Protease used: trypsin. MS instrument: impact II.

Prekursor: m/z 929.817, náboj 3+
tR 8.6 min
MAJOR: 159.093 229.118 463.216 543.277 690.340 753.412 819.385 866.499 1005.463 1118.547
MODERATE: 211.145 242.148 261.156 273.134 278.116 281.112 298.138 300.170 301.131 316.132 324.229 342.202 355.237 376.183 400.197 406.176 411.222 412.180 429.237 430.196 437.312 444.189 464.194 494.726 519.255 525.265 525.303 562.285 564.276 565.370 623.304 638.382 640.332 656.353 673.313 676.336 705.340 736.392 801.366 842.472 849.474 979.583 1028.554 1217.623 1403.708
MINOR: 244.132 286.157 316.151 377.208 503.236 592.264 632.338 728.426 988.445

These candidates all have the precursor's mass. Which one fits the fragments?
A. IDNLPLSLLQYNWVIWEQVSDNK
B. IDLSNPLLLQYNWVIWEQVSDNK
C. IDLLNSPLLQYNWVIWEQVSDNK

Answer B: IDLSNPLLLQYNWVIWEQVSDNK.

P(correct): 0.99
Labelled peaks:
| m/z | ion |
|---|---|
| 261.156 | y2 |
| 376.183 | y3 |
| 463.216 | y4 |
| 562.285 | y5 |
| 690.340 | y6 |
| 819.385 | y7 |
| 1005.463 | y8 |
| 503.236 | y8^2 |
| 1118.547 | y9 |
| 1217.623 | y10 |
| 1403.708 | y11 |
| 229.118 | b2 |
| 342.202 | b3 |
| 429.237 | b4 |
| 543.277 | b5 |
| 640.332 | b6 |
| 753.412 | b7 |
| 866.499 | b8 |
| 979.583 | b9 |
| 244.132 | y2-NH3 |
| 273.134 | y5-NH3^2 |
| 673.313 | y6-NH3 |
| 988.445 | y8-NH3 |
| 494.726 | y8-NH3^2 |
| 411.222 | b4-H2O |
| 525.265 | b5-H2O |
| 623.304 | b6-NH3 |
| 736.392 | b7-NH3 |
| 849.474 | b8-NH3 |
| 211.145 | int(PL) |
| 242.148 | int(LQ) |
| 278.116 | int(YN) |
| 286.157 | int(WV) |
| 298.138 | int(DLS-H2O) |
| 300.170 | int(IW) |
| 301.131 | int(NW) |
| 316.132 | int(WE) |
| 316.151 | int(DLS) |
| 324.229 | int(PLL) |
| 355.237 | int(LLQ) |
| 400.197 | int(NWV) |
| 430.196 | int(DLSN) |
| 437.312 | int(PLLL) |
| 444.189 | int(WEQ) |
| 464.194 | int(YNW) |
| 519.255 | int(LQYN) |
| 565.370 | int(PLLLQ) |
| 159.093 | W immonium |